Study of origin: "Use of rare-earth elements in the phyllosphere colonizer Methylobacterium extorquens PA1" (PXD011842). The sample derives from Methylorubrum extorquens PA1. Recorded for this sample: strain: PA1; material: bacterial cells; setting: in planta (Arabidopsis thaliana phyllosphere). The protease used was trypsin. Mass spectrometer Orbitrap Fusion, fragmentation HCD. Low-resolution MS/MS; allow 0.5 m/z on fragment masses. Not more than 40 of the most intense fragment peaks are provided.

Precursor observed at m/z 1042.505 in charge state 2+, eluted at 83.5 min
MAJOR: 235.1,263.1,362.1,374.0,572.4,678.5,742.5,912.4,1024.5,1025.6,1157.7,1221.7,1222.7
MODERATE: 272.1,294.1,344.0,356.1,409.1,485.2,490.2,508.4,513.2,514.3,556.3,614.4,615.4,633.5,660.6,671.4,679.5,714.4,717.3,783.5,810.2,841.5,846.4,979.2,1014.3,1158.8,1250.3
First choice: DFVSDNGQPVLAVAVYDM[Oxidation]K
Probability correct: 0.99
Modifications: oxidation on M18; Formula: C92H142N22O31S; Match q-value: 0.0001; Protein: Invasion-associated locus B family protein (BK022_24090, A0A1S1P127); Order not fixed by the main ion series: D1-F2, S4-N6, G7-Q8, P9-V10, M18-K19
Assigned peaks:
- y_2 +M[Oxidation]K, 294.1
- y_3 +D, 409.1
- y_4 +Y, 572.4
- y_5 +V, 671.4
- y_6 +A, 742.5
- y_7 +V, 841.5
- y_8 +A, 912.4
- y_9 +L, 1025.6
- y_9 2+, 513.2
- y_11 +PV, 1221.7
- b_2 +DF, 263.1
- b_3 +V, 362.1
- b_6 +SDN, 678.5
- b_3-H2O, 344.0
- b_7-H2O, 717.3
- b_8-NH3, 846.4
- a_2, 235.1
- b_6 M+1, 679.5
- y_11 M+1, 1222.7